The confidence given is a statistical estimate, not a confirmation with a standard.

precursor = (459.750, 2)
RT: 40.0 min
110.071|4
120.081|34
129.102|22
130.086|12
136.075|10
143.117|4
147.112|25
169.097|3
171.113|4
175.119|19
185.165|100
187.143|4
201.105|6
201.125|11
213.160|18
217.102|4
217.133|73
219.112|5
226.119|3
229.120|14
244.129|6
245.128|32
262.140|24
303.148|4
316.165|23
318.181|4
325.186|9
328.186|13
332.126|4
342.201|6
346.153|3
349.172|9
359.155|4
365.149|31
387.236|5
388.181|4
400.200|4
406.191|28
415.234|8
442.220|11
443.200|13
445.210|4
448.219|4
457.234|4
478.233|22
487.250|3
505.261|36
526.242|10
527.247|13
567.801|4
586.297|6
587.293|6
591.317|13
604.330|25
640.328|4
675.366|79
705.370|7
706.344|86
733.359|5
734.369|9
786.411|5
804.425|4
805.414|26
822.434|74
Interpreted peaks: 147.112 (y1) | 262.140 (y2) | 365.149 (y3) | 478.233 (y4) | 591.317 (y5) | 706.344 (y6) | 805.414 (y7) | 213.160 (b2) | 328.186 (b3) | 129.102 (y1-H2O) | 130.086 (y1-NH3) | 244.129 (y2-H2O) | 185.165 (a2) | 332.126 (internal-ICD) | 342.201 (internal-DII) | 445.210 (internal-DIIC)
Matches:
#1 LVDIICDK [95%]
Cleavages seen: 7 of 7 | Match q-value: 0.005 | Neutral mass: 917.485 Da | Residues whose order the peaks leave open: none

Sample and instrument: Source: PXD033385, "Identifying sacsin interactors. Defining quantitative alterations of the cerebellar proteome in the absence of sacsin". Species listed for the study: Homo sapiens and Mus musculus. Sample conditions: strain: C57BL/6; material: cerebellum; genotype: wild type; extract: whole tissue lysate (8 M urea); method: Orbitrap Exploris 480. Proteolytic enzyme: trypsin. Fragmentation technique: HCD.